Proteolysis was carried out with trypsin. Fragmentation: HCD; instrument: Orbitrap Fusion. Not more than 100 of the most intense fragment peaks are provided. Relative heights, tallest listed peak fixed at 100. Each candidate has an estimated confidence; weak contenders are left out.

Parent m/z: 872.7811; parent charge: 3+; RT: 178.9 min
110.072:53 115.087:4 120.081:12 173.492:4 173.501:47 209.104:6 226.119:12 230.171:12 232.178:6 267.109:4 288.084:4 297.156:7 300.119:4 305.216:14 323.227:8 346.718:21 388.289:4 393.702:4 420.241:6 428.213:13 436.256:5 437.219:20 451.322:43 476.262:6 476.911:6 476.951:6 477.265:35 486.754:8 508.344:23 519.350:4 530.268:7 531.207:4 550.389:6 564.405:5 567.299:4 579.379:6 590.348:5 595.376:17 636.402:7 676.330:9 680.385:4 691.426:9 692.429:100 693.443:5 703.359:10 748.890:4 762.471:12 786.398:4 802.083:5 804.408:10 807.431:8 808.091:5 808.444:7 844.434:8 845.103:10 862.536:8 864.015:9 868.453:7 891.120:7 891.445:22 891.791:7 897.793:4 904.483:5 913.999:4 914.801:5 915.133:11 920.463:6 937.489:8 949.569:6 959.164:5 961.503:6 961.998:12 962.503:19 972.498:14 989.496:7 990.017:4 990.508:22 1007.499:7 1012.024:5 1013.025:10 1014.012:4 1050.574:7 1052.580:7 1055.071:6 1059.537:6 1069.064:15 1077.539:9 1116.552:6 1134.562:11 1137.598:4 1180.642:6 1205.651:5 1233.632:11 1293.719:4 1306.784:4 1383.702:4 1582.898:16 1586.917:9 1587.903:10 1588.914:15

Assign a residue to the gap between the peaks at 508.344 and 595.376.
The residue matching the gap of 87.032 is serine (S), residue mass 87.032.

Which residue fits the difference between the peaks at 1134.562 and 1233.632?
The spacing comes out at 99.070. That corresponds to valine (V), residue mass 99.068.

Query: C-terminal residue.
Lysine (K).

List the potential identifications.
(+304.21)-GDPETSVSGVGDDFSGLPSGK(+304.21) (0.99)

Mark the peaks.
{"y1": 451.32, "y2": 508.34, "y3": 595.38, "y4": 692.43, "y4++": 346.72, "y6": 862.54, "y7": 949.57, "y11": 1383.70, "b2": 477.27, "b4": 703.36, "b5": 804.41, "b6": 891.45, "b7": 990.51, "b8": 1077.54, "b9": 1134.56, "b10": 1233.63, "b5-H2O": 786.40, "b7-H2O": 972.50, "b8-H2O": 1059.54, "b9-H2O": 1116.55, "internal GDD": 288.08, "immonium F": 120.08, "tag ion": 305.22}

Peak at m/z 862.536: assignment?
You are looking at y6 at m/z 862.536, which corresponds to the last 6 residues (GLPSGK), charge 1+.

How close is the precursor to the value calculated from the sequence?
Compared with the calculated m/z (872.7810), the error amounts to +0.1 ppm.

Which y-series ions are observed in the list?
y1, y2, y3, y4, y6, y7 and y11.

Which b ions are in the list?
b2, b4, b5, b6, b7, b8, b9 and b10.